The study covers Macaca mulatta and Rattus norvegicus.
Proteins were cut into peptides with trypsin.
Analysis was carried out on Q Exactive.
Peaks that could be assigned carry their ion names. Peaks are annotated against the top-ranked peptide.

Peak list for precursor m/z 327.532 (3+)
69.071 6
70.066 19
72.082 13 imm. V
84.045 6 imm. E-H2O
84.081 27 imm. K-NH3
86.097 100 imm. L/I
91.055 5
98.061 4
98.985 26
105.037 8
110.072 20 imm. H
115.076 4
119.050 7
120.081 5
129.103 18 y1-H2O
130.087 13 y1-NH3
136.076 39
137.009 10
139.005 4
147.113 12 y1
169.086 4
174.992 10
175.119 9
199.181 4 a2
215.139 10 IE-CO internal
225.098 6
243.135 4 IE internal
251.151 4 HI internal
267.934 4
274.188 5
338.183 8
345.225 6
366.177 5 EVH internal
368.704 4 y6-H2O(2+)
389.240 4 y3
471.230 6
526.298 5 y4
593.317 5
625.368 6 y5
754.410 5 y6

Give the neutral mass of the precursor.
Taking the proton mass 1.00728 off the m/z and then multiplying by 3 gives 979.574 Da.

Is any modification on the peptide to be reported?
No modifications to list.

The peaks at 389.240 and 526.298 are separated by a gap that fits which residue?
Measured gap 137.058 versus residue mass 137.059: a match to histidine (H).

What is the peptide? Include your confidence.
IIEVHIEK
How sure: 99%